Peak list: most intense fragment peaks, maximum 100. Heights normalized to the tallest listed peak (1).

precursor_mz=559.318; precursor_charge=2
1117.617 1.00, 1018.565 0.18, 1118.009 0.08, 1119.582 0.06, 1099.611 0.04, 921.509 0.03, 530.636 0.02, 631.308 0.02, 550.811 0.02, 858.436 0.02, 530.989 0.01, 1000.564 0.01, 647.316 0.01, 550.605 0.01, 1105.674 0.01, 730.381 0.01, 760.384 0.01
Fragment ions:
921.509,y_8
1018.565,y_9
631.308,b_6
730.381,b_7
858.436,b_8
1000.564,y_9-H2O
550.811,precursor-NH3^2
1117.617,precursor
Candidate: VPGTEFVQKL
ID confidence: almost certain, 99%
Chemical formula: C52H84N12O15
Calculated mass: 1116.6179 Da
Bond coverage: 5 of 9
Protein: Mitogen-activated protein kinase 13 (MAPK13, O15264)
Protein's organism: Homo sapiens
Precursor neutral mass: 1116.621 Da
Residues whose order the peaks leave open: G3-F6, K9-L10

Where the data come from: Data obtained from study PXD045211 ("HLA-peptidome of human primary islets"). Species sampled: Homo sapiens. Islets lysed by bead beating in IGEPAL buffer; HLA-I complexes immunoprecipitated with W6/32 beads, peptides acid-eluted, 5 kDa filtered, C18 cleaned; nanoElute Aurora C18 60 min gradient on timsTOF SCP, DDA-PASEF. Conditions of this sample: material: pancreatic islets; clinical group: non-diabetic donor; treatment: none (untreated); extract: HLA class I-bound peptides (W6/32 immunoprecipitation). The workflow contained no protease digestion step. Instrument: timsTOF SCP.